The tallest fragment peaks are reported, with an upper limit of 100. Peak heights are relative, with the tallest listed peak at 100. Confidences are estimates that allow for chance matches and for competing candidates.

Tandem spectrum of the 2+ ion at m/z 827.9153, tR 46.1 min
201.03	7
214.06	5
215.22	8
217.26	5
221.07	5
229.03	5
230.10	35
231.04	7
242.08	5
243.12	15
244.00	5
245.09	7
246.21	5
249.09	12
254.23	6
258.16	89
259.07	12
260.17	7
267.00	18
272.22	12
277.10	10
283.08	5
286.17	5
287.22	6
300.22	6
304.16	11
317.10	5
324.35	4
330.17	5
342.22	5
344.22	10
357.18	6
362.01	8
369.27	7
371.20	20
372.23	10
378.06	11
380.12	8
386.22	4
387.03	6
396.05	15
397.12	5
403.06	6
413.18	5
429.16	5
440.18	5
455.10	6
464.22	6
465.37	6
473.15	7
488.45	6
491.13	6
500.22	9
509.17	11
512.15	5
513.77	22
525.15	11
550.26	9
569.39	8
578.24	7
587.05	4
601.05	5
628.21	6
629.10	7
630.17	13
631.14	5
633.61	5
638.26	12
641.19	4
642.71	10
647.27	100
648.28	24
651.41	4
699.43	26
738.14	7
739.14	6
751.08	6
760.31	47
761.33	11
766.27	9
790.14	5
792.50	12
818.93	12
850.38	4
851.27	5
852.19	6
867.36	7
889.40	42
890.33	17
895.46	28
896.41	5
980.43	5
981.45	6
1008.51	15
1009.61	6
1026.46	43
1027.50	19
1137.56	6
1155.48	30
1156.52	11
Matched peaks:
- y2, 304.16
- y3, 403.06
- y4, 550.26
- y5, 647.27
- y6, 760.31
- y7, 889.40
- y8, 1026.46
- y8^2, 513.77
- y9, 1155.48
- y10^2, 642.71
- y11^2, 699.43
- y12^2, 792.50
- b2, 258.16
- b3, 371.20
- b4, 500.22
- b6, 766.27
- b7, 895.46
- b8, 1008.51
- y2-H2O, 286.17
- y3-NH3, 386.22
- y5-NH3, 630.17
- y9-H2O, 1137.56
- a2, 230.10
- precursor-H2O^2, 818.93
- y5-NH3 isotope, 631.14
- y5 isotope, 648.28
- y6 isotope, 761.33
- y7 isotope, 890.33
- b7 isotope, 896.41
- b8 isotope, 1009.61
- y8 isotope, 1027.50
- y9 isotope, 1156.52
Likeliest peptide: AWLEEHEIPFVER (confidence 99%)
PTMs: none; Formula: C77H111N19O22; Monoisotopic mass: 1653.8151 Da; Precursor error: +0.6 ppm; Cleavages seen: 11 of 12; From protein: Global transcriptional regulator Spx (spx, O31602); Location: 18-30; Neutral mass: 1653.816 Da

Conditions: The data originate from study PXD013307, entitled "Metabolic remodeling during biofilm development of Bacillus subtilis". Source species: Bacillus subtilis subsp. subtilis NCIB 3610 = ATCC 6051 = DSM 10. The peptides result from digestion with trypsin. Fragmentation by HCD. Fragment tolerance: 0.5 m/z.